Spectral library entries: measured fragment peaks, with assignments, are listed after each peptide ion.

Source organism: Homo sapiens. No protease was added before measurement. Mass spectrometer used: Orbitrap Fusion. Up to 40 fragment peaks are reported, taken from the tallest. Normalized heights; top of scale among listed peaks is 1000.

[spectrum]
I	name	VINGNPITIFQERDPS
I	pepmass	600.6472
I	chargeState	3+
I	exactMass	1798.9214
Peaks
[1302.6699,98] y11
[1100.5671,158]
[1092.5291,949] y9
[1025.8826,53]
[991.4808,268] y8
[890.4377,101]
[878.4006,1000] y7
[832.4875,52]
[809.4489,43] b8
[791.4421,121] b8-18
[731.3325,614] y6
[714.3096,65] y6-17
[676.3064,63]
[649.9548,45]
[642.8380,48] y11-18^2+
[624.9312,43]
[609.6870,39]
[603.2723,292] y5
[595.3195,71] b6
[578.2935,70] b6-17
[566.3439,40]
[498.2672,195] b5
[481.2373,58] b5-17
[474.2316,54] y4
[450.6663,45]
[396.2230,39]
[385.1825,47]
[312.1921,44] internal PIT
[288.4341,34]
[286.1141,31] internal NGN
[276.1339,33] internal FQ
[258.0464,30]
[213.1598,133] b2
[203.1014,35] y2
[185.1647,236] a2
[183.1487,93]
[173.4761,235]
[173.4666,44]
[172.0717,29] internal NG
[120.0806,203] imm. F
Confidence in the match: firm

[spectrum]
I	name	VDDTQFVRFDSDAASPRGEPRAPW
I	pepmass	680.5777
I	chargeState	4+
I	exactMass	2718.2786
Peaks
[2620.2139,1000] y23
[2602.2026,108] y23-18
[2505.1870,618] y22
[2487.1763,40] y22-18
[2390.1650,284] y21
[2289.1143,140] y20
[2272.0923,32] y20-17
[2161.0542,135] y19
[2013.9822,33] y18
[1994.8799,29]
[1914.9153,45] y17
[1878.8492,30]
[1611.7516,10] y15
[1496.7214,34] y14
[1326.5520,12]
[1294.6642,118] y12
[1101.5338,32]
[879.9124,11] y16^2+
[874.0774,16] y23^3+
[837.3987,16]
[835.7361,14] y22^3+
[626.3403,28] y5
[215.1028,20] b2
[187.1074,18] a2
[173.4782,14]
[173.4684,27]
[169.0965,13] internal AP
[129.1017,10]
[120.0806,19] imm. F
Confidence in the match: firm